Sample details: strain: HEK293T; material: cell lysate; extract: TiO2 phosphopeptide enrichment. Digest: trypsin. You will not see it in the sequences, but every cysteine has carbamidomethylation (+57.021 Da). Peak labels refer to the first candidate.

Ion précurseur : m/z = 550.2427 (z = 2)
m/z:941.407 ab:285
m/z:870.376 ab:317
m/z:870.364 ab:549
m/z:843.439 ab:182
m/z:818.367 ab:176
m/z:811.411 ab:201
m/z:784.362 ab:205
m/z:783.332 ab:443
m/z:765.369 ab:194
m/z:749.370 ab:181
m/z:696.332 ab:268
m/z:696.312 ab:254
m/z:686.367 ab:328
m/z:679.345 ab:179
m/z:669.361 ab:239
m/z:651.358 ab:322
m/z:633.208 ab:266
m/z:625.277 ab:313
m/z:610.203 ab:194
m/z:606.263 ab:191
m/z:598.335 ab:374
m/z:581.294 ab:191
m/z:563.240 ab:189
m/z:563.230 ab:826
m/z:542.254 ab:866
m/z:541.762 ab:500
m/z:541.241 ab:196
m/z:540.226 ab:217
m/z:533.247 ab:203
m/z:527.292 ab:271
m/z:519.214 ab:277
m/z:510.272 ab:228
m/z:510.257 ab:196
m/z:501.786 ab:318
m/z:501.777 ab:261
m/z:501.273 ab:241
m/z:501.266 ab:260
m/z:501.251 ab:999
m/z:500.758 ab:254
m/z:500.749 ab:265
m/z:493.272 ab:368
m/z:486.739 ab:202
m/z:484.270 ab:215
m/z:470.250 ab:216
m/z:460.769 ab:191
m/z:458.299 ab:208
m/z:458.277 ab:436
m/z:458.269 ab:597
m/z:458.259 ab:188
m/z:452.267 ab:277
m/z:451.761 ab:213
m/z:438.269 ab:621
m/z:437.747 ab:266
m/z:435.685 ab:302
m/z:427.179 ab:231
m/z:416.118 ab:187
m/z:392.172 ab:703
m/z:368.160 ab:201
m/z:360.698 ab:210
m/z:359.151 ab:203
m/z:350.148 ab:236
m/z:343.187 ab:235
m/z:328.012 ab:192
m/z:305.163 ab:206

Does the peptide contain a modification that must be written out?
Yep: phosphorylation on S7.

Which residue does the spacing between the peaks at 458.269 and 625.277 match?
The interval measures 167.008 and matches serine (S) with phosphorylation, residue mass 166.998.

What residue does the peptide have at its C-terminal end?
Residue: arginine (R).

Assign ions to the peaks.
{"458.269": "y4", "625.277": "y5", "696.312": "y6", "783.332": "y7", "392.172": "y7(2+)", "870.376": "y8", "435.685": "y8(2+)", "941.407": "y9", "527.292": "y5-H3PO4", "598.335": "y6-H3PO4", "343.187": "y7-H3PO4(2+)", "427.179": "y8-NH3(2+)", "843.439": "y9-H3PO4", "501.251": "precursor-H3PO4(2+)", "541.241": "precursor-H2O(2+)"}

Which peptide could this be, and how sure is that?
SAASSAS(+79.97)PVSR (99%)

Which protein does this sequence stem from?
DNA repair protein XRCC1 (XRCC1, P18887), residues 220 to 230.

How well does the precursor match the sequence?
The calculated m/z equals 550.2426; accordingly, the error equals +0.2 ppm.

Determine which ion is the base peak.
The peak at m/z 501.251 is assigned to precursor-H3PO4(2+), which represents the whole peptide after loss of phosphoric acid.

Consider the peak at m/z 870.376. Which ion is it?
The peak at m/z 870.376 is assigned to y8, which represents the last 8 residues (SSASPVSR), charge 1+.